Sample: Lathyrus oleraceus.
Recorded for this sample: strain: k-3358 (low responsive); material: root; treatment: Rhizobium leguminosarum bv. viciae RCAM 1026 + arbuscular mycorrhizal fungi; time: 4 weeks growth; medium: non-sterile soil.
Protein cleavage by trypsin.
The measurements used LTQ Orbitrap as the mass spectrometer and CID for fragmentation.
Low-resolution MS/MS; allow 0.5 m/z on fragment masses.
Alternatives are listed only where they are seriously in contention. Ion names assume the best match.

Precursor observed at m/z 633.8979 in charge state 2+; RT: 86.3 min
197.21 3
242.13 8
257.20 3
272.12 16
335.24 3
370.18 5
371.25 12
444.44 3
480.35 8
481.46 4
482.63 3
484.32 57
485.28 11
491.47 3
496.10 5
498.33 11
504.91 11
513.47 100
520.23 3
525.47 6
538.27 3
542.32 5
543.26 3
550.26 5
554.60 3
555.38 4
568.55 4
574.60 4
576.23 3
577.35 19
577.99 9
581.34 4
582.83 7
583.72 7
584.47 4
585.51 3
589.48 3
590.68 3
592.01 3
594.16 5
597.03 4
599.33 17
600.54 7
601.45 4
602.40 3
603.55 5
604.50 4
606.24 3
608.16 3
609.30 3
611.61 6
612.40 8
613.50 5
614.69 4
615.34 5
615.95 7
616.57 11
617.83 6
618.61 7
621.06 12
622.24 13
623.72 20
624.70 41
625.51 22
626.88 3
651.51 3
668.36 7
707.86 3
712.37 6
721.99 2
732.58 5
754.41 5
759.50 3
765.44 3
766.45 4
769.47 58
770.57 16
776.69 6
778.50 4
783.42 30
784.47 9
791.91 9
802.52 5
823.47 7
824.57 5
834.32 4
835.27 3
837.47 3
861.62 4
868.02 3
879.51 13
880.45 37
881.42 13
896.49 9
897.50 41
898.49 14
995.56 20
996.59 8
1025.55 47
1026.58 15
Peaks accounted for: 242.13 is b2, 272.12 is y2, 370.18 is b3, 371.25 is y3, 480.35 is b4-18, 484.32 is y4, 485.28 is y4 M+1, 498.33 is b4, 513.47 is y9^2, 538.27 is b5-17, 555.38 is b5, 577.35 is y10^2, 581.34 is y5-18, 599.33 is y5, 624.70 is p-18^2, 668.36 is b6, 712.37 is y6, 765.44 is b7-18, 766.45 is b7-17, 769.47 is y7, 770.57 is y7 M+1, 783.42 is b7, 784.47 is b7 M+1, 879.51 is b8-17 or y8-18, 880.45 is y8-17, 881.42 is y8-17 M+1, 896.49 is b8, 897.50 is y8, 898.49 is y8 M+1, 995.56 is b9, 996.59 is b9 M+1, 1025.55 is y9, 1026.58 is y9 M+1
Candidates:
#1 IKKQGLDIVPR	confident
PTMs: none; Chemical formula: C57H103N17O15; Monoisotopic mass: 1265.7820 Da; Intensity explained: 66%; Cleavages seen: 9 of 10; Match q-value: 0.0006; Precursor neutral mass: 1265.781 Da